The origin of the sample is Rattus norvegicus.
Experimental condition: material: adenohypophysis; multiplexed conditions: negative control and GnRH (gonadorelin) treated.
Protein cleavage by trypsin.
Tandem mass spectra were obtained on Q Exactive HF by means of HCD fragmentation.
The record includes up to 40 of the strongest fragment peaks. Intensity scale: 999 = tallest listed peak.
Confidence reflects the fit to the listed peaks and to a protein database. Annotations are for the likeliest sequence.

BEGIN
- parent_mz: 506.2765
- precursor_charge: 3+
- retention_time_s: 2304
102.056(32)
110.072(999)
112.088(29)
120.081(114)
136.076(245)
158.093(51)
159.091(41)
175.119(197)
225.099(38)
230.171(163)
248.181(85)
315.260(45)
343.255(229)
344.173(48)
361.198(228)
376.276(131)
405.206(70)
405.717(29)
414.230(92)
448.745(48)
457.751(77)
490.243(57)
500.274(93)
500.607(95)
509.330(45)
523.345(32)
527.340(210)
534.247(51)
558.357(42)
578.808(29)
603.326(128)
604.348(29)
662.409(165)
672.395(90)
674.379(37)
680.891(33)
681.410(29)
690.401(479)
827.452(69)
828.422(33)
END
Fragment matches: 175.12 [y1], 361.20 [y2], 490.24 [y3], 603.33 [y4], 343.26 [b1], 527.34 [b3], 690.40 [b4], 414.23 [b5²⁺], 457.75 [b6²⁺], 158.09 [y1-NH3], 344.17 [y2-NH3], 405.21 [y6-H2O²⁺], 509.33 [b3-H2O], 672.40 [b4-H2O], 448.75 [b6-H2O²⁺], 315.26 [a1], 662.41 [a4], 500.27 [p-H2O³⁺], 225.10 [internal HS], 102.06 [Imm-E], 110.07 [Imm-H], 112.09 [Imm-R-NH3], 136.08 [Imm-Y], 159.09 [Imm-W], 230.17 [tag ion], 500.61 [p-H2O³⁺ 13C]
Assignment: [+229.1629]-LPSYHSLEWR (confidence 0.99)
Modifications: a TMT 6/10/11-plex tag on the N-terminus | Precursor error: +2.6 ppm | Share of listed intensity explained: 84% | Source protein: COMM domain containing 2 (Predicted), isoform CRA_c (Commd2, A6JVG7) | Order not fixed by the main ion series: P2-S3